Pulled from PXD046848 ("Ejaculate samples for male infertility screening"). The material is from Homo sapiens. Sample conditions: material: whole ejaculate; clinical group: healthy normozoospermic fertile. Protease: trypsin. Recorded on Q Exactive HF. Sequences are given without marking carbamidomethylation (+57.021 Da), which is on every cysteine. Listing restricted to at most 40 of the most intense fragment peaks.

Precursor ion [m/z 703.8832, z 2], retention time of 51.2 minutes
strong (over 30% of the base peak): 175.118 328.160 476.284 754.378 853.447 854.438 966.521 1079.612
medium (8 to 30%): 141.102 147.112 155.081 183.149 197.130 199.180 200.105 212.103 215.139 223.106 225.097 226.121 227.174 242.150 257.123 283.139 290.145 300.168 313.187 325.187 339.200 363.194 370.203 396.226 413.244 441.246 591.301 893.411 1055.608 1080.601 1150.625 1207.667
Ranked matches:
1. GAAGALLVYDITSR (almost certain)
PTMs: none
Formula: C62H103N17O20
Matched intensity: 68%
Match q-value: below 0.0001
Order not fixed by the main ion series: G1-A3, T12-S13
Ions assigned:
* 175.118 = y1
* 363.194 = y3
* 476.284 = y4
* 591.301 = y5
* 754.378 = y6
* 853.447 = y7
* 966.521 = y8
* 1079.612 = y9
* 1150.625 = y10
* 1207.667 = y11
* 200.105 = b3
* 257.123 = b4
* 328.160 = b5
* 441.246 = b6
* 300.168 = a5
* 197.130 = int IT-H2O
* 199.180 = int LL-CO
* 215.139 = int IT
* 227.174 = int LL
* 242.150 = int GAL
* 313.187 = int AGAL